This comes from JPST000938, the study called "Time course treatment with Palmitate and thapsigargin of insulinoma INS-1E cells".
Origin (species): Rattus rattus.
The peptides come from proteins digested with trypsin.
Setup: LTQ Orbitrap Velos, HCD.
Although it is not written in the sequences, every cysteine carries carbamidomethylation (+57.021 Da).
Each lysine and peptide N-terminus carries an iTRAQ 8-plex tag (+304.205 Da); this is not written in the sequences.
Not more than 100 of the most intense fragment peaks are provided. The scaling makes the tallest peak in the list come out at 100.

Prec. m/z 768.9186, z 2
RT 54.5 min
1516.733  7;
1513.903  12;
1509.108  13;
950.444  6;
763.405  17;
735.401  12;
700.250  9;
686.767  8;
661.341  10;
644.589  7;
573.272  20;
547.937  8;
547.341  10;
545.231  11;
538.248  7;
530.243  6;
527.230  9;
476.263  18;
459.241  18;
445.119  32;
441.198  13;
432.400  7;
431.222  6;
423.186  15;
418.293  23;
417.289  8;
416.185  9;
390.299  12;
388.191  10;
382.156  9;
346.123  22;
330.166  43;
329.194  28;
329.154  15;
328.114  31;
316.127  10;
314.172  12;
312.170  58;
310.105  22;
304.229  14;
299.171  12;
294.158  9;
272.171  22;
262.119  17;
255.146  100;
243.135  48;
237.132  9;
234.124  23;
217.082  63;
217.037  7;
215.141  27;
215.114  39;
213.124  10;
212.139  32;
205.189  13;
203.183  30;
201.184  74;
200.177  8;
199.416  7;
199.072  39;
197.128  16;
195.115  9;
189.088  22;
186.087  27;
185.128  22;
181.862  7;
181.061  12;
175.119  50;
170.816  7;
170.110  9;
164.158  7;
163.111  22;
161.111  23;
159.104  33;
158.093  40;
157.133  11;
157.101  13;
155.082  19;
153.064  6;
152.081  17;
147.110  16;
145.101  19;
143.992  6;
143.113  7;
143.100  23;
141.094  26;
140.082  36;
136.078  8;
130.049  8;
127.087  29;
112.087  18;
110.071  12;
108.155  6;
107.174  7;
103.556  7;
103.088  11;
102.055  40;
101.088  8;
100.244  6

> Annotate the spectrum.
y(1) (175.119); y(2) (272.171); y(3) (329.194); y(4) (476.263); y(6) (661.341); b(1) (418.293); b(2) (547.341); b(4) (763.405); y(1)-NH3 (158.093); y(2)-NH3 (255.146); y(3)-NH3 (312.170); y(4)-NH3 (459.241); y(5)-NH3 (573.272); a(1) (390.299); int. LAN (299.171); int. ELA (314.172); int. ESE-H2O (328.114); int. SEL (330.166); int. ESE (346.123); imm E (102.055); imm R-NH3 (112.087)

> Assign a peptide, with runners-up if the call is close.
1. LESELANFGPR - 99%

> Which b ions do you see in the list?
b1, b2 and b4.

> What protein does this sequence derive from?
Structural maintenance of chromosomes protein 1A (Smc1a, Q9Z1M9, Rattus norvegicus), residues 737 to 747; it is shared, with other genes numbering 1.

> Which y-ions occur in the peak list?
y1, y2, y3, y4 and y6.